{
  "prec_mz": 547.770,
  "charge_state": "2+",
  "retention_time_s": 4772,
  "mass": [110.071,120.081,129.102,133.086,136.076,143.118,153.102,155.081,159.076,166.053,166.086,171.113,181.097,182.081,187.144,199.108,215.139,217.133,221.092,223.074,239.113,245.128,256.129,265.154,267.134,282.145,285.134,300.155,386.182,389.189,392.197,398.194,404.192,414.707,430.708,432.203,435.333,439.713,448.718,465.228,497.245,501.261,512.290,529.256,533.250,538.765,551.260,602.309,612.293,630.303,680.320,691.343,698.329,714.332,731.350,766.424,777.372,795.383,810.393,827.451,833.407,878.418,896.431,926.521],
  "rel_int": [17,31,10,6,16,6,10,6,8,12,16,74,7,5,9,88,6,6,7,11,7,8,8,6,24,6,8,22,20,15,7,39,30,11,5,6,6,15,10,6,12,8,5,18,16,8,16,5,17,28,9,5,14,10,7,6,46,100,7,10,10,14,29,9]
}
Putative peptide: TPTPFFHTF
Posterior probability: 99%
Next best: nothing close
Modified residues: none | Calculated mass: 1093.5233 Da | Share of listed intensity explained: 78% | Bond coverage: 8 of 8 | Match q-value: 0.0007 | From protein: Actin nucleation-promoting factor WAS (WAS, P42768) | Position in protein: 109-117 | Neutral mass: 1093.525 Da | Residues the ladder does not order: none
Identified fragments:
y1: 166.086
y2: 267.134
y3: 404.192
y4: 551.260
y5: 698.329
y6: 795.383
y6^2: 398.194
y7: 896.431
y7^2: 448.718
y8^2: 497.245
b2: 199.108
b3: 300.155
b6: 691.343
b7^2: 414.707
b8^2: 465.228
y3-H2O: 386.182
y4-H2O: 533.250
y5-H2O: 680.320
y6-H2O: 777.372
y6-H2O^2: 389.189
y7-H2O: 878.418
y7-H2O^2: 439.713
b2-H2O: 181.097
b3-H2O: 282.145
b7-H2O: 810.393
a2: 171.113
parent-H2O^2: 538.765
internal-PF-CO: 217.133
internal-HT: 239.113
internal-PF: 245.128
internal-FH: 285.134
internal-PFF: 392.197
internal-FFH: 432.203
internal-PFFH: 529.256
internal-PFFHT: 630.303
Imm-H: 110.071
Imm-F: 120.081

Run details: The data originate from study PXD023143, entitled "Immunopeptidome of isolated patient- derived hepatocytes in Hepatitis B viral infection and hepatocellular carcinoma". The sample under study is from Homo sapiens. Recorded for this sample: extract: HLA-I bound peptides (immunoprecipitation). Which protease was used? None; the peptides were measured undigested. Mass spectrometer: Orbitrap Fusion Lumos. Fragmentation method: HCD.